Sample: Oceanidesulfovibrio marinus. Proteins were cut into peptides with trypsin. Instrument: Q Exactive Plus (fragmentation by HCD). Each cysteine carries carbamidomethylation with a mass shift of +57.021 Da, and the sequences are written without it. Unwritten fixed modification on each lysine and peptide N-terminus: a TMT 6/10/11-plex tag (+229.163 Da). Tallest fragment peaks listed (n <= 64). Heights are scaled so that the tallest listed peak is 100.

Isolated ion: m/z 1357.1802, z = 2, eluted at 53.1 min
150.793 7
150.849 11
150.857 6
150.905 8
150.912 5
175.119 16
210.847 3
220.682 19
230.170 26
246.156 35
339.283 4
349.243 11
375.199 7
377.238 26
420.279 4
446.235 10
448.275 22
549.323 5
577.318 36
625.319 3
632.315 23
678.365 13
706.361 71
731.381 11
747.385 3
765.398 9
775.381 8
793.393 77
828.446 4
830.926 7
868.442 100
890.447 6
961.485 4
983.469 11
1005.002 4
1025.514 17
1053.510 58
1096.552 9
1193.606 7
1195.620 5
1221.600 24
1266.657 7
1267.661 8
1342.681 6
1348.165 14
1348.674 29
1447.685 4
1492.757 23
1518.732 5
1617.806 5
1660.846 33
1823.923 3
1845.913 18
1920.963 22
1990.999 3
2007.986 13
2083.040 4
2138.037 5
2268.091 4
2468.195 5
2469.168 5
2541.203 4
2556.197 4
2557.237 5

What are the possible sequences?
FAEESPYPAPEAVLDHVWAEAR
Estimated confidence: confident

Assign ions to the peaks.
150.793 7 none
150.849 11 none
150.857 6 none
150.905 8 none
150.912 5 none
175.119 16 y1+
210.847 3 none
220.682 19 none
230.170 26 tag ion
246.156 35 y2+
339.283 4 none
349.243 11 a1+
375.199 7 y3+
377.238 26 b1+
420.279 4 a2+
446.235 10 y4+
448.275 22 b2+
549.323 5 a3+
577.318 36 b3+
625.319 3 y11-NH3++
632.315 23 y5+
678.365 13 a4+
706.361 71 b4+
731.381 11 y6+
747.385 3 none
765.398 9 a5+
775.381 8 b5-H2O+
793.393 77 b5+
828.446 4 none
830.926 7 y15++
868.442 100 y7+
890.447 6 b6+
961.485 4 none
983.469 11 y8+
1005.002 4 none
1025.514 17 a7+
1053.510 58 b7+
1096.552 9 y9+
1193.606 7 a9+
1195.620 5 y10+
1221.600 24 b9+
1266.657 7 y11+
1267.661 8 y11+ isotope
1342.681 6 none
1348.165 14 precursor-H2O++
1348.674 29 precursor-NH3++
1447.685 4 b11+
1492.757 23 y13+
1518.732 5 b12+
1617.806 5 b13+
1660.846 33 y15+
1823.923 3 none
1845.913 18 b15+
1920.963 22 y17+
1990.999 3 none
2007.986 13 y18+
2083.040 4 none
2138.037 5 none
2268.091 4 none
2468.195 5 b20+
2469.168 5 none
2541.203 4 none
2556.197 4 none
2557.237 5 none